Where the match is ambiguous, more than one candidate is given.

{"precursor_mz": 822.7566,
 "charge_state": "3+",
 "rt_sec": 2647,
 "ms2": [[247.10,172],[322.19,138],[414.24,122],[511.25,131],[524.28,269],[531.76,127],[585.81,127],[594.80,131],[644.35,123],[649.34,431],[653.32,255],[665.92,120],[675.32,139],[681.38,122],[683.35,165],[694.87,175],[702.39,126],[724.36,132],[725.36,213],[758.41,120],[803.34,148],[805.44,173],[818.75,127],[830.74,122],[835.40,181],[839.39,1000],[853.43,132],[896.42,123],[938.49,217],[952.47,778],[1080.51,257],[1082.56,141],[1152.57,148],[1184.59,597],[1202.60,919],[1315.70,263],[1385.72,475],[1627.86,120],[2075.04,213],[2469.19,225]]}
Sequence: DALKPQDGLYTLAQLDAETTFR 99%
PTMs: none | Chemical formula: C109H172N28O37 | Error: +1.7 ppm | Matched intensity: 62% | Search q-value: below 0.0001 | From protein: D-mannonate oxidoreductase (CCNA_01554, A0A0H3C9R1) | Position in protein: 80-101 | Protein's organism: Caulobacter vibrioides | Observed mass: 2465.248 Da | Stretches of unproven order: D1-L9, F21-R22
Annotated peaks:
- 322.19: y2
- 524.28: y4
- 653.32: y5
- 724.36: y6
- 839.39: y7
- 952.47: y8
- 1080.51: y9
- 683.35: y12(2+)
- 938.49: b9
- 1202.60: b11
- 1315.70: b12
- 1627.86: b15
- 531.76: y9-18(2+)
- 1184.59: b11-18
- 649.34: b12-18(2+)
- 805.44: b15-18(2+)
- 511.25: internal-PQDGL

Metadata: Taxonomy: Caulobacter vibrioides NA1000. Conditions of this sample: strain: NA1000; material: whole cells. Peptides were produced with trypsin as the protease. Run on timsTOF Pro.